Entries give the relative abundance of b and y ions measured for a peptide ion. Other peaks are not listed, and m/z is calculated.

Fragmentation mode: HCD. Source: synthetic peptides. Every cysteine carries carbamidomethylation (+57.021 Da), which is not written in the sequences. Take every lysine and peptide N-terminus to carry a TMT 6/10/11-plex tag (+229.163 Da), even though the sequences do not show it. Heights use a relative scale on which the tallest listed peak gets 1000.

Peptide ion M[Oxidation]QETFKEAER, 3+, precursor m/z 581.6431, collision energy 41
175.12[1000] [y1]
304.16[50] [y2]
375.20[410] [y3]
377.21[50] [b1]
431.25[20] [y5++]
504.24[100] [y4]
504.79[280] [y6++]
505.26[60] [b2]
555.31[360] [y7++]
619.83[160] [y8++]
620.34[90] [b6++]
683.86[390] [y9++]
684.87[70] [b7++]
720.38[110] [b8++]
784.91[20] [b9++]
861.50[50] [y5]
1008.57[20] [y6]
1109.62[50] [y7]
1238.66[20] [y8]

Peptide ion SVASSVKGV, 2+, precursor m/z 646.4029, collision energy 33
317.20[530] [b1]
416.27[540] [b2]
487.31[420] [b3]
488.31[60] [y8++]
532.37[410] [y3]
559.35[1000] [b7++]
574.34[220] [b4]
587.86[380] [b8++]
661.37[240] [b5]
718.47[230] [y5]
760.44[250] [b6]
805.50[340] [y6]
876.54[430] [y7]
975.60[240] [y8]

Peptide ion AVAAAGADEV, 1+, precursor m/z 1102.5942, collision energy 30
301.21[450] [b1]
362.16[10] [y3]
400.28[710] [b2]
471.31[900] [b3]
490.21[10] [y5]
542.35[1000] [b4]
561.25[30] [y6]
613.39[680] [b5]
632.29[20] [y7]
670.41[380] [b6]
703.33[20] [y8]
741.45[260] [b7]
802.39[10] [y9]
856.47[460] [b8]
985.52[230] [b9]

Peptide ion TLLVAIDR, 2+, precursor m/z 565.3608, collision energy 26
175.12[1000] [y1]
290.15[50] [y2]
331.22[110] [b1]
444.30[80] [b2]
474.27[50] [y4]
557.39[180] [b3]
573.34[90] [y5]
656.45[260] [b4]
686.42[100] [y6]
727.49[220] [b5]
799.50[160] [y7]
840.58[150] [b6]
955.60[890] [b7]

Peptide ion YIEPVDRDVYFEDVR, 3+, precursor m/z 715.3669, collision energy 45
175.12[510] [y1]
274.19[1000] [y2]
389.21[40] [y3]
393.23[280] [b1]
506.32[180] [b2]
518.26[10] [y4]
551.81[10] [b7++]
609.32[90] [b8++]
635.36[300] [b3]
658.86[20] [b9++]
665.33[60] [y5]
732.41[30] [b4]
740.39[20] [b10++]
828.39[50] [y6]
831.48[30] [b5]
927.46[40] [y7]
946.51[40] [b6]
1042.48[20] [y8]

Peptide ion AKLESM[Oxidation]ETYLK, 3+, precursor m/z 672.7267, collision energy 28
301.21[80] [b1]
329.74[190] [b2++]
376.28[740] [y1]
386.28[140] [b3++]
450.80[1000] [b4++]
489.36[680] [y2]
494.32[370] [b5++]
567.83[300] [b6++]
632.35[680] [b7++]
652.42[750] [y3]
682.88[670] [b8++]
753.47[410] [y4]
764.41[350] [b9++]
820.95[260] [b10++]
858.49[60] [y10++]
882.51[150] [y5]
1116.58[80] [y7]

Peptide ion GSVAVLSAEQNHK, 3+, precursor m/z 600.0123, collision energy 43
257.17[150] [y2++]
287.19[30] [b1]
314.19[30] [y3++]
374.22[100] [b2]
376.28[490] [y1]
442.74[10] [y5++]
473.29[280] [b3]
513.33[230] [y2]
521.78[10] [y7++]
544.33[1000] [b4]
627.38[110] [y3]
643.40[730] [b5]
755.44[40] [y4]
756.48[180] [b6]
843.51[100] [b7]
884.48[30] [y5]
914.55[20] [b8]
955.52[20] [y6]
1042.55[40] [y7]
1043.59[40] [b9]
1171.65[10] [b10]

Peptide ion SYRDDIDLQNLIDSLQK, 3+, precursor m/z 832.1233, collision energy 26
252.67[10] [y2++]
309.21[20] [y3++]
317.20[10] [b1]
376.20[150] [b4++]
376.28[280] [y1]
433.71[300] [b5++]
466.78[20] [y6++]
490.26[40] [b6++]
504.33[510] [y2]
547.77[880] [b7++]
604.31[70] [b8++]
617.42[160] [y3]
644.38[10] [y9++]
668.34[250] [b9++]
704.45[510] [y4]
725.36[430] [b10++]
781.90[1000] [b11++]
819.48[800] [y5]
838.45[910] [b12++]
866.42[20] [b5]
895.96[880] [b13++]
932.56[390] [y6]
939.48[260] [b14++]
996.02[310] [b15++]
1045.65[80] [y7]
1060.05[190] [b16++]
1094.53[40] [b7]
1159.69[80] [y8]
1207.62[30] [b8]
1335.67[40] [b9]
1400.83[180] [y10]
1449.72[20] [b10]
1562.80[30] [b11]
1628.94[40] [y12]